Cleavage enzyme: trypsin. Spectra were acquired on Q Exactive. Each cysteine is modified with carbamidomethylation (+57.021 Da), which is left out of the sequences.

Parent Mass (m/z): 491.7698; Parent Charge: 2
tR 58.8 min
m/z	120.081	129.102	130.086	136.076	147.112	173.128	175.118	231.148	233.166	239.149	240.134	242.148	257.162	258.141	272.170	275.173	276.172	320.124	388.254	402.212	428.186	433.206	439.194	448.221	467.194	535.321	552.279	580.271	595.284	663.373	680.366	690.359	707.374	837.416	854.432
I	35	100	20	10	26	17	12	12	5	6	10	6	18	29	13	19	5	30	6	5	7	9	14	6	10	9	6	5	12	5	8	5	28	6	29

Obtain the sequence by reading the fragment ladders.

Since the precursor at m/z 491.7698 has charge 2+, its neutral mass is 981.525 Da.

y fragments, read from the C-terminus, starting with one water and one proton (19.018):
y1 147.112: +128.094 = K
y2 275.173: +128.061 = Q
y3 388.254: +113.081 = L/I
y4 535.321: +147.067 = F
y6 707.374: +172.053 = possibly D + G (order not shown)
y7 854.432: +147.058 = F
Gap from the last y ion to MH+: 128.10 = K

b fragments, read from the N-terminus, starting with one proton (1.007):
b2 276.172: +275.165 = possibly F + K (order not shown)
b4 448.221: +172.049 = possibly D + G (order not shown)
b5 595.284: +147.063 = F
Subtract the last b ion from the whole peptide (MH+, less water): 369.24 = a stretch of undetermined residues

From these steps alone: KF<172.049>FLQK. Each L may be isoleucine.

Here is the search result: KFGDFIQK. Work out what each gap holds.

172.049 = GD (calculated 172.048)
The whole peptide comes to 981.528 Da, against 981.525 measured.

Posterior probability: 0.99
Peak identities: 147.112 = y1, 275.173 = y2, 388.254 = y3, 535.321 = y4, 707.374 = y6, 854.432 = y7, 276.172 = b2, 448.221 = b4, 595.284 = b5, 129.102 = y1-H2O, 130.086 = y1-NH3, 257.162 = y2-H2O, 258.141 = y2-NH3, 837.416 = y7-NH3, 690.359 = b6-H2O, 242.148 = internal IQ, 320.124 = internal FGD, 433.206 = internal GDFI, 467.194 = internal FGDF, 120.081 = imm(F)